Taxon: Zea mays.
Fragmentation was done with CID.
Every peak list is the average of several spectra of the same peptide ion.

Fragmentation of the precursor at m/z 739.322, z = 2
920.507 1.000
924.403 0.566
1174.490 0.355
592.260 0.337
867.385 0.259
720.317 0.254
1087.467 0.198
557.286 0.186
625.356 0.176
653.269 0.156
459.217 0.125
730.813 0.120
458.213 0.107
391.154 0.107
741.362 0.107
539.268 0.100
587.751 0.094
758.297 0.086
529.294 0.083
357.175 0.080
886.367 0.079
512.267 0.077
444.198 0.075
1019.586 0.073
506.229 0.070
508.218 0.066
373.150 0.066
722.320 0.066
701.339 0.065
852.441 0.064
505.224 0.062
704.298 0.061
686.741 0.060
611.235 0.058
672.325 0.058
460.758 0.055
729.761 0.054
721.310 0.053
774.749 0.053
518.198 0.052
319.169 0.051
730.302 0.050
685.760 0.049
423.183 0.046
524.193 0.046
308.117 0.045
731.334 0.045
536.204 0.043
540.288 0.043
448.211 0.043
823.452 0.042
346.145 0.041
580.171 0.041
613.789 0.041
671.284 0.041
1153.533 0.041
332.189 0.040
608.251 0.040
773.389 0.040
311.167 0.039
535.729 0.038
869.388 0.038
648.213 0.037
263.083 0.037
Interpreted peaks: 319.169: y3 +GSR, 448.211: y4 +E, 505.224: y5 +G, 592.260: y6 +S, 720.317: y7 +Q, 867.385: y8 +F, 924.403: y9 +G, 1087.467: y10 +Y, 1174.490: y11 +S, 587.751: y11^2, 653.269: y12^2 +M, 391.154: b4, 611.235: b6 +YG, 758.297: b7 +F, 886.367: b8 +Q, 535.729: y10-NH3^2, 373.150: b4-H2O, 536.204: b5-H2O, 730.302: parent-H2O^2, 730.813: parent-NH3^2, 308.117: internal SYG, 721.310: y7 13C
Matches: {"ATMSYGFQSGEGSR": "secure, 99%"}
Calculated monoisotopic mass: 1476.6303 Da
Matched intensity: 46%
Order not fixed by the main ion series: A1-T2, G12-R14